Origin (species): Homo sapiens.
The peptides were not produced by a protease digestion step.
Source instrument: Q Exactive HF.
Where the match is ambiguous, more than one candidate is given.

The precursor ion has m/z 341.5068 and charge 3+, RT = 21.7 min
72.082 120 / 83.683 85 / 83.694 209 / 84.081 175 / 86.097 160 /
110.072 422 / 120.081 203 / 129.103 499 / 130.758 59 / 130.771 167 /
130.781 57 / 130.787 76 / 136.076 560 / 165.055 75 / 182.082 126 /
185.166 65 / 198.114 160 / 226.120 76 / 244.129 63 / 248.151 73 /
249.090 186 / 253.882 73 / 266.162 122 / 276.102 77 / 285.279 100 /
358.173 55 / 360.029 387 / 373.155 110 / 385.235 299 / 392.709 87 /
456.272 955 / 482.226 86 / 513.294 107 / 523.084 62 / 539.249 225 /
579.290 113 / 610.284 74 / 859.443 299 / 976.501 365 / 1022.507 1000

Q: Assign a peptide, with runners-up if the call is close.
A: HKFAGDKGY
Estimated probability: 98%

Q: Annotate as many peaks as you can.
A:
1022.507 → parent
136.076 → immonium Y
110.072 → immonium H
385.235 → a3
539.249 → y5
120.081 → immonium F
84.081 → immonium K-NH3
198.114 → b3-H2O²⁺
182.082 → y1
266.162 → b2
392.709 → b7²⁺
482.226 → y4
610.284 → y6
248.151 → b2-H2O
358.173 → int(GDKG)

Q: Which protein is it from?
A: Protein S100-A10 (S100A10, P60903), residues 17 to 25.